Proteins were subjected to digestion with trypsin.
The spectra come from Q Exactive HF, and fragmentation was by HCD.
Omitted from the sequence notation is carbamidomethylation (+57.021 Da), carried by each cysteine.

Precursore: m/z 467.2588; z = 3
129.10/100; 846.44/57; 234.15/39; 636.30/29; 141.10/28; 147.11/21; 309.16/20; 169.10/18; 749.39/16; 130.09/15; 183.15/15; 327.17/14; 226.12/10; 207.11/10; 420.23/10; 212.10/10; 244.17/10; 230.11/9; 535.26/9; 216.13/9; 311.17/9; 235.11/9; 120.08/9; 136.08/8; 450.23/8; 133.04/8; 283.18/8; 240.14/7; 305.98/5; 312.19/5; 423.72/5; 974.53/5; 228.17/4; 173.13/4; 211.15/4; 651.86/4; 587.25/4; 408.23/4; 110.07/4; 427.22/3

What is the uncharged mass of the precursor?
First m/z − 1.00728, then × 3: 1398.755 Da.

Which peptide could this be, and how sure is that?
PAGTVKPLTDCLK (confidence 99%)

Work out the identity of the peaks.
y1-H2O: 129.10
y1-NH3: 130.09
imm. C(cam): 133.04
a2: 141.10
y1: 147.11
b2: 169.10
int. PL-CO: 183.15
int. PL: 211.15
int. AGT-H2O: 212.10
b3: 226.12
int. VK: 228.17
int. AGT: 230.11
b4-H2O: 309.16
int. PLT: 312.19
b4: 327.17
b5-H2O: 408.23
y3: 420.23
y7^2: 423.72
int. PLTD: 427.22
y4: 535.26
int. PLTDC: 587.25
y5: 636.30
y12^2: 651.86
y6: 749.39
y7: 846.44
y8: 974.53

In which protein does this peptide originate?
Carbon monoxide dehydrogenase (cooS1, Q189R4), residues 422 to 434.

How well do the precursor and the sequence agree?
The expected m/z is 467.2586, making the error +0.3 ppm.

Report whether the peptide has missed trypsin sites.
No missed sites.

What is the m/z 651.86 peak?
Peak m/z 651.86 -> y12^2: the last 12 residues (AGTVKPLTDCLK), charge 2+.